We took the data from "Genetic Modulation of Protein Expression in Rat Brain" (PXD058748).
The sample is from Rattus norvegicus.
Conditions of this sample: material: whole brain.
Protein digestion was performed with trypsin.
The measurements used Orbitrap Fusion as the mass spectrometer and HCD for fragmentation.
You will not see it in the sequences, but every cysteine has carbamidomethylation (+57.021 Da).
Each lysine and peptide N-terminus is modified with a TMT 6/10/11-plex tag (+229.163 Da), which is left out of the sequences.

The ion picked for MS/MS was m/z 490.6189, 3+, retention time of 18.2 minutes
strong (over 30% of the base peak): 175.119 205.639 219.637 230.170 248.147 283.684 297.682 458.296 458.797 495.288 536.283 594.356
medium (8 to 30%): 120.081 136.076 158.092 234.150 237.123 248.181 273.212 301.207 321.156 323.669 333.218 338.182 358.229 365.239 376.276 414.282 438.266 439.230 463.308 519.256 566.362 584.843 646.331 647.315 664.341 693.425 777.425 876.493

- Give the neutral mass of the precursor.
  Using (m/z − 1.00728) × 3, the mass is 1468.835 Da.

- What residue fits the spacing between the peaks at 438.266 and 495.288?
  The gap is 57.022, which matches glycine (G), residue mass 57.021.

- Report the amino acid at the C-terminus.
  Residue: arginine (R).

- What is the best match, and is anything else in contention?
  AHGVVIQPTYR (99%)

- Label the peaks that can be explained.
  495.288 (b3); 594.356 (b4); 219.637 (b2^2+); 230.170 (intact tag); 536.283 (y4); 248.147 (b3^2+); 297.682 (b4^2+); 175.119 (y1); 777.425 (y6); 566.362 (a4); 693.425 (b5); 301.207 (b1); 438.266 (b2); 664.341 (y5); 647.315 (y5-NH3); 519.256 (y4-NH3); 321.156 (y2-NH3); 876.493 (y7); 158.092 (y1-NH3); 136.076 (immonium Y); 273.212 (a1); 646.331 (y5-H2O); 439.230 (y3); 338.182 (y2); 323.669 (y5-H2O^2+)

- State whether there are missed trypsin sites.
  Zero missed sites.

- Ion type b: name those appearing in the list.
  b1, b2, b3, b4 and b5.